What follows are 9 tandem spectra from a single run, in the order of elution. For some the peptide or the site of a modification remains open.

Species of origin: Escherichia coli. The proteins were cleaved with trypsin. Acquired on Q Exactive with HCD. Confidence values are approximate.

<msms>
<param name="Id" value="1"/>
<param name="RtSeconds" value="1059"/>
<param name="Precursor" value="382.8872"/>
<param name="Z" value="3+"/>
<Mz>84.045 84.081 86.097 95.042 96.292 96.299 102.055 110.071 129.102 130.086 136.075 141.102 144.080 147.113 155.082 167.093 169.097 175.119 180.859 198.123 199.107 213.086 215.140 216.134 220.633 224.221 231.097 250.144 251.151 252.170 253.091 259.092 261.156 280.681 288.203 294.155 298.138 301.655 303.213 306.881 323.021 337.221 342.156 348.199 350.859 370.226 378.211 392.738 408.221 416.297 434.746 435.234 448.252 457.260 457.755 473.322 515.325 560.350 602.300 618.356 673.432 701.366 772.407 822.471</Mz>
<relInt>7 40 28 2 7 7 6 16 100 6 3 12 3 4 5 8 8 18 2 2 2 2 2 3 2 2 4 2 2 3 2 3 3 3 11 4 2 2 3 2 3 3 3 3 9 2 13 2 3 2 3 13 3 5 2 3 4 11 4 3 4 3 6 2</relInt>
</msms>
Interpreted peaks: y1 +R (175.119); y2 +I (288.203); y3 +K[Carbamidomethyl] (473.322); y4 +S (560.350); y4 2+ (280.681); y5 +L (673.432); y5 2+ (337.221); b2 +SK (216.134); b5 2+ +EEL (294.155); y6-H2O 2+ (392.738); y7-H2O 2+ (457.260); y7-NH3 2+ (457.755); b2-H2O (198.123); b2-NH3 (199.107); immonium E-H2O (84.045); immonium K-NH3 (84.081); immonium L/I (86.097); immonium E (102.055)
Peptide call: SKEELSK[Carbamidomethyl]IR
Est. probability: 70%

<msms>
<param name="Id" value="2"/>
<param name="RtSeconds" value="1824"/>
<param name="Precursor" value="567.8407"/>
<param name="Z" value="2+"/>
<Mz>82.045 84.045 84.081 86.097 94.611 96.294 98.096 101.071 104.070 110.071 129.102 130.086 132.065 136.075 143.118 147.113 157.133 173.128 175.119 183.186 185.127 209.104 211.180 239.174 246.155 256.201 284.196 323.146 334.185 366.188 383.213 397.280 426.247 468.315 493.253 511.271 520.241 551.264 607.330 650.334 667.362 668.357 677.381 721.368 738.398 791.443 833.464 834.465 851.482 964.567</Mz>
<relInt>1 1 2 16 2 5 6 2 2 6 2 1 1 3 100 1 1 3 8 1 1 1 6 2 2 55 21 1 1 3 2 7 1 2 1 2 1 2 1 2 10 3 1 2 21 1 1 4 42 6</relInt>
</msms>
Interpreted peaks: y1 +R (175.119); y2 +A (246.155); y3 +H (383.213); y4 +Q (511.271); y6 +VG (667.362); y6 2+ (334.185); y7 +A (738.398); y8 +L (851.482); y8 2+ (426.247); y9 +I (964.567); b2 +[Carbamidomethyl]-II (284.196); b3 +L (397.280); b4 +A (468.315); y3-NH3 (366.188); y5-NH3 (551.264); y6-NH3 (650.334); y7-NH3 (721.368); a1 (143.118); a2 (256.201); LA-CO internal (157.133); LA internal (185.127); HA internal (209.104); GQH internal (323.146); immonium Q-NH3 (84.045); immonium L/I (86.097); immonium Q (101.071); immonium H (110.071)
Peptide call: [Carbamidomethyl]-IILAVGQHAR
Est. probability: 85%
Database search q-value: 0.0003

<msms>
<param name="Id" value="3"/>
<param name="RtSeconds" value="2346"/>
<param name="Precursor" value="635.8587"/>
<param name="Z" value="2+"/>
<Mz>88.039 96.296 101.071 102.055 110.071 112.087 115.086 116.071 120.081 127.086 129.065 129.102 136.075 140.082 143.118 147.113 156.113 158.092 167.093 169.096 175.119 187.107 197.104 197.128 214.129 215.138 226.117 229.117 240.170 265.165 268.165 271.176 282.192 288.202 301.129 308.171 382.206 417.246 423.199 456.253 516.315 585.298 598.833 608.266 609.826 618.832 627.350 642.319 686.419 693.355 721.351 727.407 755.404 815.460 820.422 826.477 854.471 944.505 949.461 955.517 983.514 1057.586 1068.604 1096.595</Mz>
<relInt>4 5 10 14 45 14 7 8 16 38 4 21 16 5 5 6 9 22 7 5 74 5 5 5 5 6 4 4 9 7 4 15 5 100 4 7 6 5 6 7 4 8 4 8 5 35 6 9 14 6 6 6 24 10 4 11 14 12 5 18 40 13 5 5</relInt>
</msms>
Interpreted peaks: y1 +R (175.119); y2 +L (288.202); y3 +E (417.246); y4 +V (516.315); y6 +GL (686.419); y7 +E (815.460); y8 +E (944.505); y9 +L (1057.586); b1 +[Carbamidomethyl]-R (214.129); b3 +LE (456.253); b4 +E (585.298); b5 +G (642.319); b6 +L (755.404); b7 +V (854.471); b8 +E (983.514); b9 +L (1096.595); y1-NH3 (158.092); y2-NH3 (271.176); a6 (727.407); a7 (826.477); a8 (955.517); a9 (1068.604); prec-NH3 2+ (627.350); VE internal (229.117); immonium E (102.055); immonium R-NH3 (112.087)
Peptide call: [Carbamidomethyl]-RLEEGLVELR
Est. probability: 85%
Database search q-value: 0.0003

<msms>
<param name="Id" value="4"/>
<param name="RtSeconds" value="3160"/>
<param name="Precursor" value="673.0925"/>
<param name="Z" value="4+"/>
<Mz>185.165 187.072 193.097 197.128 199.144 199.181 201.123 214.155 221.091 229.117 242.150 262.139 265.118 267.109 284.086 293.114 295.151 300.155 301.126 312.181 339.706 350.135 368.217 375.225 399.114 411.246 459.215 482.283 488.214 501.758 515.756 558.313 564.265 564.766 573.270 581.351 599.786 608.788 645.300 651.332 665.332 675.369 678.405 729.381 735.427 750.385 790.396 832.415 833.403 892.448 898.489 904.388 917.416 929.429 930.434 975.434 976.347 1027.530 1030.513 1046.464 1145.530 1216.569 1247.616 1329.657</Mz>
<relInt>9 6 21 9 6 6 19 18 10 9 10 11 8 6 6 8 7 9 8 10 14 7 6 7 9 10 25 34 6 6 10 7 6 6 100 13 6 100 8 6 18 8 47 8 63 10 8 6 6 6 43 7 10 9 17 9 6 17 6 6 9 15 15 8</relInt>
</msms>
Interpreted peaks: y2 +HR (312.181); y3 +V (411.246); y4 +A (482.283); y5 +V (581.351); y6 +P (678.405); y6 2+ (339.706); y7 +G (735.427); y7 2+ (368.217); y8 +Y (898.489); y9 +E (1027.530); y11 +GY (1247.616); b2 +[Carbamidomethyl]-IA (242.150); b8 (917.416); b8 2+ (459.215); b9 +I (1030.513); b9 2+ (515.756); b10 +D (1145.530); b10 2+ (573.270); b11 +A (1216.569); b11 2+ (608.788); b12 +I (1329.657); b12 2+ (665.332); b14 2+ +LG (750.385); y2-NH3 (295.151); b10-H2O 2+ (564.265); b11-H2O 2+ (599.786); a2 (214.155); DA internal (187.072); GY-CO internal (193.097); PV internal (197.128); ID-CO internal (201.123); GY internal (221.091); ID internal (229.117); YE-CO internal (265.118); YE internal (293.114); IDA internal (300.155); GYE internal (350.135); b10-H2O 2+ 13C (564.766)
Peptide call: [Carbamidomethyl]-IAGHHSQEIDAILGYEYGPVAVHR
Est. probability: 55%
Other candidates: IAGHH[Carbamidomethyl]SQEIDAILGYEYGPVAVHR, 10%; IAGH[Carbamidomethyl]HSQEIDAILGYEYGPVAVHR, 10%
Same sequence; the site is what is uncertain.

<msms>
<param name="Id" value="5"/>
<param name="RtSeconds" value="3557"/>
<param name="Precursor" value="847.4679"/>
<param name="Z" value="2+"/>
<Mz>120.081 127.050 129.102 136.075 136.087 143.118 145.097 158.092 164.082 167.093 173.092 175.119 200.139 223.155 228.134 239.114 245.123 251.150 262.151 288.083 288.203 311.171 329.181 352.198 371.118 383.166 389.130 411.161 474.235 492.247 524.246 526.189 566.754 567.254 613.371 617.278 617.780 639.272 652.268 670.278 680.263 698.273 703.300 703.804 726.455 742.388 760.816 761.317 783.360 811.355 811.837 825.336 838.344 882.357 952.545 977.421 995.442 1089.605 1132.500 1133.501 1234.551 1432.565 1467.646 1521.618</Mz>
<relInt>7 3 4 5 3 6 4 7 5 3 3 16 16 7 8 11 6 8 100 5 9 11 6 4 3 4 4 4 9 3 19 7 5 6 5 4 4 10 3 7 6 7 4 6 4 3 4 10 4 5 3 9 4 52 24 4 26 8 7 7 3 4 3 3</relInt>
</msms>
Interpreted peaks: y1 +R (175.119); y2 +I (288.203); y5 +PVE (613.371); y6 +I (726.455); y8 +PE (952.545); y9 +H (1089.605); b2 +[Carbamidomethyl]-GL (228.134); b3 +T (329.181); b4 +Y (492.247); b6 +LH (742.388); y1-NH3 (158.092); b3-H2O (311.171); b4-H2O (474.235); a2 (200.139); immonium Y (136.075)
Peptide call: [Carbamidomethyl]-GLTYLHPEIPVEIR
Est. probability: 70%

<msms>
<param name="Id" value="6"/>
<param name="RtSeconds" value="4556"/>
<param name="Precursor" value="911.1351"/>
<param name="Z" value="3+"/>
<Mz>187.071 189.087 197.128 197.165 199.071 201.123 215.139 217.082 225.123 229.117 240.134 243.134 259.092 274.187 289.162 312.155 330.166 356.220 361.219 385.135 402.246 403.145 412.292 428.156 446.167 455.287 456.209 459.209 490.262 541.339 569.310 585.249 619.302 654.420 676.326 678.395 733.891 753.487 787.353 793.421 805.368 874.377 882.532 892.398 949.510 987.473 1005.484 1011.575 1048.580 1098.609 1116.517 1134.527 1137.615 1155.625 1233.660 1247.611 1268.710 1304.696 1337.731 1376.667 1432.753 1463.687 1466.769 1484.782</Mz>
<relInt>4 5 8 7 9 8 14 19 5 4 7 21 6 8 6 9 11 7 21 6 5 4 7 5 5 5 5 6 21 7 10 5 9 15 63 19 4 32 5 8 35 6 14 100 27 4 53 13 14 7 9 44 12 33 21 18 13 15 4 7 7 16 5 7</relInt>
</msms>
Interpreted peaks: y2 +VR (274.187); y3 +S (361.219); y4 +E (490.262); y5 +E (619.302); y6 +G (676.326); y7 +E (805.368); y8 +S (892.398); y9 +I (1005.484); y10 +E (1134.527); y11 +L (1247.611); y13 +SE (1463.687); b3 +[Carbamidomethyl]-KLI (412.292); b4 +E (541.339); b5 +L (654.420); b6 +V (753.487); b7 +E (882.532); b8 +E (1011.575); b9 +S (1098.609); b10 +G (1155.625); b11 +I (1268.710); b13 +SE (1484.782); y7-H2O (787.353); y9-H2O (987.473); y10-H2O (1116.517); b10-H2O (1137.615); b10-H2O 2+ (569.310); b12-H2O (1337.731); b13-H2O (1466.769); b13-H2O 2+ (733.891); EG internal (187.071); ES-CO internal (189.087); ES-H2O internal (199.071); IS internal (201.123); IE-CO internal (215.139); ES internal (217.082); IE-H2O internal (225.123); VE internal (229.117); IE internal (243.134); EE internal (259.092); ISE-H2O internal (312.155); ISE internal (330.166); LIE internal (356.220); EESG internal (403.145); IELV internal (455.287); SELE internal (459.209)
Peptide call: [Carbamidomethyl]-KLIELVEESGISELEISEGEESVR
Est. probability: 50%
Other candidates: K[Carbamidomethyl]LIELVEESGISELEISEGEESVR, 15%
Same sequence; the site is what is uncertain.

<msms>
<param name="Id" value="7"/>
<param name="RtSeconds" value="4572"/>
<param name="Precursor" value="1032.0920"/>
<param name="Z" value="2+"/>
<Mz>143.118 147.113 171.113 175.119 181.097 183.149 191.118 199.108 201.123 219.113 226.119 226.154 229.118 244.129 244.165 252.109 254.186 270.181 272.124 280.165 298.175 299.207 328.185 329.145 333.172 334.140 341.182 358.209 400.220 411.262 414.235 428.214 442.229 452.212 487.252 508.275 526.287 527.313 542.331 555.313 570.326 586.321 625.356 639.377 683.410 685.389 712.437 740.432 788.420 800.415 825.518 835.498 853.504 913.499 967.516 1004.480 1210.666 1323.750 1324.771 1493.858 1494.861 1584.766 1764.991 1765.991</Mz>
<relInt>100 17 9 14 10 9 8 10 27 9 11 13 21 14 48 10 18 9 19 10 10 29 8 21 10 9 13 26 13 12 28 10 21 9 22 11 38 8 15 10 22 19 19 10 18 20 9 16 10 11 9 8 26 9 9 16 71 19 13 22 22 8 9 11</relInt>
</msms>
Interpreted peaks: y1 +K (147.113); y2 +P (244.165); y3 +N (358.209); y4 +E (487.252); y5 +V (586.321); y6 +V (685.389); y7 +D (800.415); y8 +L (913.499); y11 +PTV (1210.666); y12 +L (1323.750); y14 +GL (1493.858); y17 +DGV (1764.991); b1 +[Carbamidomethyl]-L (171.113); b2 +K (299.207); b3 +D (414.235); b5 +GV (570.326); b7 +GL (740.432); y2-H2O (226.154); y3-NH3 (341.182); b8-H2O (835.498); a1 (143.118); a5 (542.331); a7 (712.437); PT-H2O internal (181.097); PT internal (199.108); TV internal (201.123); LD internal (229.118); KD internal (244.129); VGL internal (270.181); DGV internal (272.124); PTV-H2O internal (280.165); PTV internal (298.175); VLD internal (328.185); DGVG internal (329.145); KDGV internal (400.220); LPTV internal (411.262); VVEN internal (442.229); PTVLD internal (526.287); PTVLDV internal (625.356); y14 13C (1494.861); y17 13C (1765.991)
Peptide call: [Carbamidomethyl]-LKDGVGLLPTVLDVVENPK
Est. probability: 90%
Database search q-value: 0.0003

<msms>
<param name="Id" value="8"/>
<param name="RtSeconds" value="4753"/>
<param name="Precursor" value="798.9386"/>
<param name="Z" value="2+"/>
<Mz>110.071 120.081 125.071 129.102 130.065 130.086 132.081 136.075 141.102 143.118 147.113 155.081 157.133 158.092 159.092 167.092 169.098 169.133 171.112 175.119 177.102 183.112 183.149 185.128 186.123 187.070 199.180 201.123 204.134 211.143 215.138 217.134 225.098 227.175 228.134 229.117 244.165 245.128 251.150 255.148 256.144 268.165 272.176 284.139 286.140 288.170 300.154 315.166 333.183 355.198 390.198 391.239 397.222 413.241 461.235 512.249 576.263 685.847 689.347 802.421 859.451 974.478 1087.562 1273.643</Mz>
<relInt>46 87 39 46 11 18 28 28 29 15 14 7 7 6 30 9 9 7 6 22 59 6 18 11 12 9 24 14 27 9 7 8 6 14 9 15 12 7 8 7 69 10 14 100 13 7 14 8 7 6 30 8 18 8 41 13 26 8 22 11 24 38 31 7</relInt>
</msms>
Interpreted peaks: y1 +K (147.113); y3 +GE[Carbamidomethyl] (390.198); y4 +A (461.235); y5 +D (576.263); y6 +L (689.347); y8 +GL (859.451); y9 +D (974.478); y10 +I (1087.562); y11 +W (1273.643); y12 2+ +P (685.847); b2 +LL (227.175); y1-H2O (129.102); y1-NH3 (130.086); y2-H2O (315.166); a2 (199.180); IDG internal (286.140); LDA internal (300.154); LPW internal (397.222); LLDA internal (413.241); PWID internal (512.249); immonium W (159.092)
Peptide call: LLPWIDGLLDAGE[Carbamidomethyl]K
Est. probability: 75%

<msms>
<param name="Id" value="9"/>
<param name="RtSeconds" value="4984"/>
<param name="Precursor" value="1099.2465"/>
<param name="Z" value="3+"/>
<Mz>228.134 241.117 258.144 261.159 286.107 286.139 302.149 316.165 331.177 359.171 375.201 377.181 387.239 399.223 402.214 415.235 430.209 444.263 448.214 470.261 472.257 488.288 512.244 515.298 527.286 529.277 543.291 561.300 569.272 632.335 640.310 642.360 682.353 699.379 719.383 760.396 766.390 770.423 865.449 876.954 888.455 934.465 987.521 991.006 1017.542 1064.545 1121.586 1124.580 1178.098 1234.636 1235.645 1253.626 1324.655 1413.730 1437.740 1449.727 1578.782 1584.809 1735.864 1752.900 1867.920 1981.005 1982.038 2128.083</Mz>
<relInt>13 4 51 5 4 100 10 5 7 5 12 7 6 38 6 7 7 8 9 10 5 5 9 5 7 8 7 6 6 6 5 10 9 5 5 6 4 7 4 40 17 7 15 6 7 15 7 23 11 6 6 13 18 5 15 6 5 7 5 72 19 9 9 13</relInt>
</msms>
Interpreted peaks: y3 +SDR (377.181); y4 +A (448.214); y5 +L (561.300); y6 +A (632.335); y7 +Q (760.396); y8 +Q (888.455); y9 +V (987.521); y10 +H (1124.580); y11 +E (1253.626); y12 +A (1324.655); y13 +L (1437.740); y13 2+ (719.383); y14 +F (1584.809); y16 +PA (1752.900); y16 2+ (876.954); y17 +D (1867.920); y17 2+ (934.465); y18 +L (1981.005); y18 2+ (991.006); y19 +F (2128.083); y19 2+ (1064.545); y21 2+ +NI (1178.098); y22 2+ +I (1234.636); y26 2+ (1413.730); b2 +[Carbamidomethyl]-VE (286.139); b3 +I (399.223); b4 +A (470.261); b5 +G (527.286); y3-H2O (359.171); y4-H2O (430.209); y5-H2O (543.291); y16-NH3 (1735.864); a2 (258.144); IN internal (228.134); FI internal (261.159); PGF internal (302.149); PAF internal (316.165); FIN internal (375.201); PGFI internal (415.235); FINI internal (488.288); PGFIN internal (529.277); PGFINI internal (642.360)
Peptide call: [Carbamidomethyl]-VEIAGPGFINIFLDPAFLAEHVQQALASDR
Est. probability: 70%